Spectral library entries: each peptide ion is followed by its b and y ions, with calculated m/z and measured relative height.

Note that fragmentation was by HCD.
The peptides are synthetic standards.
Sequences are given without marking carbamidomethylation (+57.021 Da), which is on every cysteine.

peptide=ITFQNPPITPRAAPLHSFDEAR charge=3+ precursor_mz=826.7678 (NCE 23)
175.119 1 y1
215.139 4 b2
246.156 2 y2
490.266 6 b4
604.309 12 b5
701.362 4 b6
733.879 6 y13(2+)
784.402 8 y14(2+)
889.471 13 y16(2+)
937.997 100 y17(2+)
995.019 33 y18(2+)
995.039 33 b18(2+)
1059.048 10 y19(2+)
1071.522 2 y9
1132.582 7 y20(2+)

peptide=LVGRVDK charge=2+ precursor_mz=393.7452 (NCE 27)
147.113 18 y1
213.160 14 b2
262.140 2 y2
287.669 1 y5(2+)
337.203 13 y6(2+)
426.282 2 b4
525.351 1 b5
574.331 100 y5
640.378 15 b6
673.399 49 y6

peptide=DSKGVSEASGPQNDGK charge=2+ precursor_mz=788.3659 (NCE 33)
147.113 12 y1
204.134 34 y2
319.161 14 y3
388.183 35 b4
433.204 21 y4
487.251 31 b5
658.315 23 y6
687.336 30 y14(2+)
715.337 31 y7
730.852 55 y15(2+)
802.369 37 y8
873.406 50 y9
1002.449 31 y10
1089.481 100 y11
1245.571 86 y13

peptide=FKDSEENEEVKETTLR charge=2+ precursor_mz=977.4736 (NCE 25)
389.251 15 y3
391.198 22 b3
490.298 44 y4
619.341 28 y5
736.315 27 b6
747.436 42 y6
782.378 70 y13(2+)
839.892 100 y14(2+)
846.504 21 y7
975.547 39 y8
979.400 15 b8
1104.589 16 y9
1108.443 23 b9
1207.511 40 b10
1218.632 23 y10
1335.606 18 b11
1347.675 41 y11
1563.750 17 y13
1678.777 29 y14

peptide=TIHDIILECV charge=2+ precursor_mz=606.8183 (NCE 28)
118.086 17 y1
215.139 5 b2
278.117 100 y2
352.198 10 b3
407.159 10 y3
467.225 21 b4
468.263 7 b8(2+)
520.244 6 y4
580.309 53 b5
693.393 81 b6
806.477 53 b7
935.520 65 b8
1095.550 13 b9

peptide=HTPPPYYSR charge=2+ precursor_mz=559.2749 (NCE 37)
175.119 19 y1
239.114 46 b2
262.151 2 y2
343.169 9 y5(2+)
391.695 26 y6(2+)
425.214 2 y3
440.222 7 y7(2+)
588.278 4 y4
685.330 27 y5
782.383 34 y6
879.436 100 y7
980.484 5 y8

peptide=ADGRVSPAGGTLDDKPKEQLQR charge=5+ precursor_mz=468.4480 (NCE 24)
175.119 3 y1
187.071 11 b2
200.601 1 b4(2+)
250.135 1 b5(2+)
293.651 17 b6(2+)
303.178 2 y2
342.177 27 b7(2+)
342.873 4 y8(3+)
377.696 13 b8(2+)
381.216 22 y9(3+)
401.233 3 y6(2+)
406.206 2 b9(2+)
416.262 3 y3
419.558 2 y10(3+)
449.759 21 y7(2+)
457.253 13 y11(3+)
490.935 16 y12(3+)
499.262 7 b5
509.942 24 y13(3+)
513.806 14 y8(2+)
528.950 100 y14(3+)
544.320 3 y4
552.629 45 y15(3+)
571.320 17 y9(2+)
584.979 82 y16(3+)
586.294 57 b6
599.297 2 b13(2+)
613.990 4 y17(3+)
628.833 47 y10(2+)
673.363 4 y5
683.347 9 b7
685.375 35 y11(2+)
735.899 10 y12(2+)
754.384 3 b8
764.410 12 y13(2+)
792.921 36 y14(2+)
828.439 13 y15(2+)
898.510 8 y7

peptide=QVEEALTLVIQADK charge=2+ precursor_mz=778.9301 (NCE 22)
147.113 2 y1
228.134 34 b2
262.140 7 y2
333.177 18 y3
357.177 11 b3
461.235 31 y4
486.219 10 b4
557.257 18 b5
574.320 42 y5
665.367 1 y12(2+)
670.341 19 b6
673.388 49 y6
771.388 12 b7
786.472 47 y7
884.472 9 b8
887.520 100 y8
983.541 16 b9
1000.604 61 y9
1071.641 32 y10
1096.625 6 b10
1200.683 21 y11
1295.721 2 b12
1329.726 50 y12

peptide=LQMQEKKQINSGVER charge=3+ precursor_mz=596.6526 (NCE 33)
175.119 9 y1
242.150 45 b2
274.145 1 y5(2+)
304.162 2 y2
373.190 4 b3
403.230 1 y3
443.744 1 b7(2+)
460.251 6 y4
501.249 2 b4
507.774 3 b8(2+)
515.786 4 y9(2+)
547.283 20 y5
564.316 3 b9(2+)
579.833 12 y10(2+)
630.292 1 b5
644.354 8 y11(2+)
661.326 31 y6
693.364 1 b12(2+)
708.384 14 y12(2+)
758.387 1 b6
773.904 85 y13(2+)
774.410 100 y7
807.419 1 b14(2+)
837.933 7 y14(2+)
886.482 4 b7
902.469 15 y8
1014.540 1 b8
1030.564 9 y9
1158.659 2 y10
1287.702 2 y11

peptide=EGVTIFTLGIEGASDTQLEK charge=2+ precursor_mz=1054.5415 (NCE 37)
147.113 28 y1
187.071 36 b2
276.155 33 y2
286.140 40 b3
387.187 52 b4
389.239 45 y3
500.271 32 b5
517.298 28 y4
618.346 100 y5
733.373 37 y6
820.405 52 y7
948.463 69 y9
1077.506 49 y10
1247.611 60 y12